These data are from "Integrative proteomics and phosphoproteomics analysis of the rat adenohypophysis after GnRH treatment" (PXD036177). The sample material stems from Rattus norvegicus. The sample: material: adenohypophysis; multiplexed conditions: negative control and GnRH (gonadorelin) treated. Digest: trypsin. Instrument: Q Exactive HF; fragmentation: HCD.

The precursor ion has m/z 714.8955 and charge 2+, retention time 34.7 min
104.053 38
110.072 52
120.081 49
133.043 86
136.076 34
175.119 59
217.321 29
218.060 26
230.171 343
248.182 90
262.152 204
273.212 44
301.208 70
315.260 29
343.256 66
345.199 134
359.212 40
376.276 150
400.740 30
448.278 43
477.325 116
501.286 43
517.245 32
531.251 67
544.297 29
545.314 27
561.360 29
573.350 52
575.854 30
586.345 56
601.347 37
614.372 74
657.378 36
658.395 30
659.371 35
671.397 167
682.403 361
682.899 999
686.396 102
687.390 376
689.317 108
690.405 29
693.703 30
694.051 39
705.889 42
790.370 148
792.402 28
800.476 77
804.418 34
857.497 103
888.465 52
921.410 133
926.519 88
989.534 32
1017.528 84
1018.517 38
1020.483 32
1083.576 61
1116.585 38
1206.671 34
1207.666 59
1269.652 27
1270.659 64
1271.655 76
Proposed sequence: [TMT6plex]-AFLEM[Oxidation]DTK[TMT6plex] - 0.90
Mods: a TMT 6/10/11-plex tag on the N-terminus, oxidation on M5 and a TMT 6/10/11-plex tag on K8 | Chemical formula: C58[13C]8H107N11[15N]2O19S | Calculated mass: 1427.7736 Da | Precursor mass error: +2.0 ppm | Matched intensity: 35% | Cleavages seen: 6 of 7 | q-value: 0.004 | Organism: Rattus norvegicus | Precursor neutral mass: 1427.776 Da
Marked peaks: prec-CH4SO++ at 682.899, whole tag at 230.171, y1+ at 376.276, y2+ at 477.325, b1+ at 301.208, b6-CH4SO+ at 888.465, imm F at 120.081, a1+ at 273.212, b2+ at 448.278, prec-H2O++ at 705.889, imm M at 104.053, b4+ at 690.405, b3+ at 561.360